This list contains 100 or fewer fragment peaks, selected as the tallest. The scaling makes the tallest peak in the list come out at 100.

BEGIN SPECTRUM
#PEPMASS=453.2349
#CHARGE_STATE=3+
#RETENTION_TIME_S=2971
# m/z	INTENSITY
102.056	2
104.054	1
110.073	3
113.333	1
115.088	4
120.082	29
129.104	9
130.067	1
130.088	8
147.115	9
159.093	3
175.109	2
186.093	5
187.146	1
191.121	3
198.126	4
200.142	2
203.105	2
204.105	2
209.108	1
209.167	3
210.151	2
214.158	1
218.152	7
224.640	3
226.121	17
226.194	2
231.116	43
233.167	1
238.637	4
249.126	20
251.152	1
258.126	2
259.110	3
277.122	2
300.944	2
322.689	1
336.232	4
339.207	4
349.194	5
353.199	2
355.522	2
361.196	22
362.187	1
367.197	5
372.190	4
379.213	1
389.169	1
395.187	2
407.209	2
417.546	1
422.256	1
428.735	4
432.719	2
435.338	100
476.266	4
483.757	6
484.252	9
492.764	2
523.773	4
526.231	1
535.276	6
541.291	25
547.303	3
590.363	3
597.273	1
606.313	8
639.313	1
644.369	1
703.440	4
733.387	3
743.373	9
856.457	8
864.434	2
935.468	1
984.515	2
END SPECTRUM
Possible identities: {"EFPQIHAWMAK": "99%"}
Elemental formula: C64H92N16O15S | Calculated mass: 1356.6649 Da | Share of listed intensity explained: 46% | Bond coverage: 9 of 10 | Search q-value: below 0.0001 | Neutral mass: 1356.683 Da | Residues whose order the peaks leave open: E1-F2
Annotation: 120.082 immonium F | 541.291 y9^2+ | 361.196 y9^3+ | 249.126 a2 | 129.104 y1-H2O | 147.115 y1 | 484.252 y8-NH3^2+ | 743.373 y6 | 856.457 y7 | 130.088 y1-NH3 | 606.313 y5 | 218.152 y2 | 535.276 y4 | 349.194 y3 | 339.207 int. PQI | 476.266 int. PQIH | 372.190 y6^2+ | 428.735 y7^2+ | 259.110 b2-H2O | 547.303 int. PQIHA | 110.073 immonium H | 159.093 immonium W | 733.387 int. PQIHAW | 102.056 a1 | 984.515 y8 | 200.142 y2-H2O | 277.122 b2 | 395.187 int. HAW | 492.764 y8^2+ | 379.213 int. QIH | 104.054 immonium M | 389.169 int. AWM | 526.231 int. HAWM

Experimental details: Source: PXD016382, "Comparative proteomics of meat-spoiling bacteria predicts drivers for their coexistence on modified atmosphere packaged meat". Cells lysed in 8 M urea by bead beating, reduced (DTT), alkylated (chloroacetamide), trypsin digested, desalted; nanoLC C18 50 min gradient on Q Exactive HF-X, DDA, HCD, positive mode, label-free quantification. Sample conditions: material: bacterial cells; medium: meat simulation medium; time: exponential growth phase. The protease used was trypsin. For these measurements the instrument was Q Exactive HF-X and fragmentation was done by HCD.